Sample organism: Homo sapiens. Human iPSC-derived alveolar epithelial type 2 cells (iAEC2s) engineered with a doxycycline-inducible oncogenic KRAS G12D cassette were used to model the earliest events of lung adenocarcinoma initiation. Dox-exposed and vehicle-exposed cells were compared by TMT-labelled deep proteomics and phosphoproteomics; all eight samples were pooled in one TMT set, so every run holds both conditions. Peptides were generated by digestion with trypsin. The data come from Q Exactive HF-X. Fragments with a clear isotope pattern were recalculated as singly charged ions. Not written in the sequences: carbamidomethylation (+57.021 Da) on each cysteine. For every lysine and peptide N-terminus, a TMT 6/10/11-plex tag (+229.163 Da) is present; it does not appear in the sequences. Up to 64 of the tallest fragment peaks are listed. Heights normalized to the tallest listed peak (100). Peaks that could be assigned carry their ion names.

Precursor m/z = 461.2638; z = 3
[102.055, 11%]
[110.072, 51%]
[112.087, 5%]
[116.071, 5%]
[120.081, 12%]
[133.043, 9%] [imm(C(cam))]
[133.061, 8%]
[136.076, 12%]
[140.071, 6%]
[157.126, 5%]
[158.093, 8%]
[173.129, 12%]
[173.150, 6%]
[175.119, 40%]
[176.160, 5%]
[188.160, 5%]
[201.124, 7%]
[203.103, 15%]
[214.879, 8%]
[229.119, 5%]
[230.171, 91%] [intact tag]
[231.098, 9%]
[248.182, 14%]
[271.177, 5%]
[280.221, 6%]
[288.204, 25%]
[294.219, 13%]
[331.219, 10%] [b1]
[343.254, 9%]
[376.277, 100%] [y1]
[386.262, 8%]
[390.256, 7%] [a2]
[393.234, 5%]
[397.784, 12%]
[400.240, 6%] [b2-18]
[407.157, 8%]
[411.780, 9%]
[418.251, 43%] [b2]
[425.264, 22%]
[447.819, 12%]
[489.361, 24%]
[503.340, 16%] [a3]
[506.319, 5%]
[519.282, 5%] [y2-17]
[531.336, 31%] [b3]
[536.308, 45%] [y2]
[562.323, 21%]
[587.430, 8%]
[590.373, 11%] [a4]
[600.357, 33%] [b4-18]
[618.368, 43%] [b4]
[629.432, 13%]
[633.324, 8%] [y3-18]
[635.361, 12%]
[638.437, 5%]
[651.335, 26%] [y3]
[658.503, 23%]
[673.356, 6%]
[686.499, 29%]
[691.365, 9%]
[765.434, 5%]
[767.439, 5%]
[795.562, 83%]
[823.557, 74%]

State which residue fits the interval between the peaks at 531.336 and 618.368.
The difference is 87.032, which corresponds to serine (S), residue mass 87.032.

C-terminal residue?
K (lysine).

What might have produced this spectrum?
TSLSLDCK 0.99

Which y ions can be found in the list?
y1, y2 and y3.

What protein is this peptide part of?
Very large A-kinase anchor protein (CRYBG3, Q68DQ2), residues 641 to 648.